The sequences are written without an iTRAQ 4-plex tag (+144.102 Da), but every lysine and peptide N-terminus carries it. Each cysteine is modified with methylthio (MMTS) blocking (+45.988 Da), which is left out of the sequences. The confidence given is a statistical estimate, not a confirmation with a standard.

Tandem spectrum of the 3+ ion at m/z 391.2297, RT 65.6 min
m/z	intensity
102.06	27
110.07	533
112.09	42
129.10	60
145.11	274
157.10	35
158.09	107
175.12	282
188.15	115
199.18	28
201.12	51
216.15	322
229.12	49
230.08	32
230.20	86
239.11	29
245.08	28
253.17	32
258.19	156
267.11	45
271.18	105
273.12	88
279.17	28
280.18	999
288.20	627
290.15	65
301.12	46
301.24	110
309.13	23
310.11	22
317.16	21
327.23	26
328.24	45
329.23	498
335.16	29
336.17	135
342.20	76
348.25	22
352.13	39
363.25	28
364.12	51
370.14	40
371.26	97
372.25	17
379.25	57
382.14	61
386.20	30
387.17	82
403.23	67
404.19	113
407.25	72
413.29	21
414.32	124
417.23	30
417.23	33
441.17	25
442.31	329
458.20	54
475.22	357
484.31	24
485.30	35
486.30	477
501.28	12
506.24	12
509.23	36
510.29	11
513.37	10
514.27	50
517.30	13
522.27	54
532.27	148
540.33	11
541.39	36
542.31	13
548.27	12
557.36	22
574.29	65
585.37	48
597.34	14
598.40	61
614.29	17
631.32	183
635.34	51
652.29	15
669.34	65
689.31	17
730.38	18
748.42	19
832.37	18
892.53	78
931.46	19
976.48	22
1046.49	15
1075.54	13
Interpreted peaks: 175.12 -> y1; 290.15 -> y2; 404.19 -> y3; 475.22 -> y4; 574.29 -> y5; 631.32 -> y6; 730.38 -> y7; 216.15 -> b1; 329.23 -> b2; 442.31 -> b3; 541.39 -> b4; 598.40 -> b5; 158.09 -> y1-17; 273.12 -> y2-17; 458.20 -> y4-17; 614.29 -> y6-17; 188.15 -> a1; 301.24 -> a2; 414.32 -> a3
Candidates, best first:
1. ALIVGVANDR (99%)
Modifications: only the fixed ones
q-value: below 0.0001
Organism: Acidithiobacillus ferrooxidans
Residues whose order the peaks leave open: none

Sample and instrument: Source organism: Acidithiobacillus ferrooxidans ATCC 53993. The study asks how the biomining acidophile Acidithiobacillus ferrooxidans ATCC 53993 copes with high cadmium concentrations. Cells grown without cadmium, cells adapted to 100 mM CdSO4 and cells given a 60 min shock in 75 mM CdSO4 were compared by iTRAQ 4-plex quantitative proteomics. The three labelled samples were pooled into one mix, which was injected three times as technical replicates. Sample conditions: strain: ATCC 53993; material: cells; itraq mix: control (114), adapted to 100 mM CdSO4 (115), 60 min shock in 75 mM CdSO4 (116). The protein sample was treated with trypsin for digestion. Measurements were performed with TripleTOF 5600 as the instrument.